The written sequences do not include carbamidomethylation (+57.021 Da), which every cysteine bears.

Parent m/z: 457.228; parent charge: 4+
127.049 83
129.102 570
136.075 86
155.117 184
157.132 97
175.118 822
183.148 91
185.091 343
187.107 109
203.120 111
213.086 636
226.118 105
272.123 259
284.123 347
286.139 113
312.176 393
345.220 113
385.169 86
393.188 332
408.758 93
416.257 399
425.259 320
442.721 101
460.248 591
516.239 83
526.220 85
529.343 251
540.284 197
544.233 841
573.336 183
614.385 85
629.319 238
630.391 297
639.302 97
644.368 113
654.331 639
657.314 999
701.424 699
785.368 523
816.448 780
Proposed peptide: EREELLGDVMNDIHR
Confidence in the match: 99%
Modifications: none | Calculated mass: 1824.8788 Da | Backbone bonds with an ion: 9 of 14 | Protein match: Golgi SNAP receptor complex member 1 (TRIADDRAFT_50669, B3S558) | Neutral mass: 1824.883 Da
Fragment matches:
127.049 83 ?
129.102 570 ?
136.075 86 ?
155.117 184 ?
157.132 97 ?
175.118 822 y1
183.148 91 ?
185.091 343 ?
187.107 109 ?
203.120 111 ?
213.086 636 ?
226.118 105 ?
272.123 259 internal GDV
284.123 347 ?
286.139 113 internal LGD
312.176 393 y2
345.220 113 ?
385.169 86 ?
393.188 332 y6^2
408.758 93 ?
416.257 399 ?
425.259 320 y3
442.721 101 y7^2
460.248 591 ?
516.239 83 a4
526.220 85 b4-H2O
529.343 251 ?
540.284 197 y4
544.233 841 b4
573.336 183 ?
614.385 85 ?
629.319 238 a5
630.391 297 ?
639.302 97 b5-H2O
644.368 113 ?
654.331 639 y5
657.314 999 b5
701.424 699 ?
785.368 523 y6
816.448 780 ?

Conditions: The sample was prepared from Trichoplax sp. H2. Recorded for this sample: material: whole animals. The sample was digested using trypsin. Acquisition: HCD on Q Exactive.